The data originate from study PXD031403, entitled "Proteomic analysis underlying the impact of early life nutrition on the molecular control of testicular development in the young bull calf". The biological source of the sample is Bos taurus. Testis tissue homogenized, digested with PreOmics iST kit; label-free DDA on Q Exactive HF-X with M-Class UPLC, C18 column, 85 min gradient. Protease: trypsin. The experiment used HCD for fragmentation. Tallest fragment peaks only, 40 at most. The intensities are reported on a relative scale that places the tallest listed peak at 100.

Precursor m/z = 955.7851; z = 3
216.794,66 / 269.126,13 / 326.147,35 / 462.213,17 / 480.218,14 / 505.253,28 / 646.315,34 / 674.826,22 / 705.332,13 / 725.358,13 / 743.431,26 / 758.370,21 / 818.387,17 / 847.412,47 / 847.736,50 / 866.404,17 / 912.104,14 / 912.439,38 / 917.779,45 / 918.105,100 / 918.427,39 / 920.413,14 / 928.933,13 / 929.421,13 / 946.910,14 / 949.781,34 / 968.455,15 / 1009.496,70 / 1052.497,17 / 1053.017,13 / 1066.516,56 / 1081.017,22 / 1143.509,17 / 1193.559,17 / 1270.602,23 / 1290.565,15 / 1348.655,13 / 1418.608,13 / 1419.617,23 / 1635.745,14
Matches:
* GGPGGPGPQGPAGKN(+0.98)GETGPQGPPGPTGPSGDK, highly likely, 85%
* other, less likely, 15%
Mods: deamidation on N15
Precursor error: +0.3 ppm
Bond coverage: 14 of 32
From protein: Collagen alpha-1(III) chain (COL3A1, P04258)
Position in protein: 441-473
Measured neutral mass: 2864.333 Da
Residues the ladder does not order: G1-G4, P6-G7, P8-Q9, P11-A12, G13-N15, G16-E17, P20-Q21, P24-G25, P26-K33
Identified fragments:
mz,ion
269.126,b4
326.147,b5
462.213,b7-H2O
480.218,b7
505.253,y11(2+)
646.315,y14(2+)
674.826,y15(2+)
705.332,b9
725.358,y16(2+)
758.370,y8
818.387,y18(2+)
912.439,y10
920.413,b22-NH3(2+)
928.933,b22(2+)
949.781,parent-H2O(3+)
968.455,y21(2+)
1009.496,y11
1052.497,y23(2+)
1066.516,y12
1081.017,y24(2+)
1193.559,y26(2+)
1270.602,y28(2+)
1348.655,y15
1635.745,y18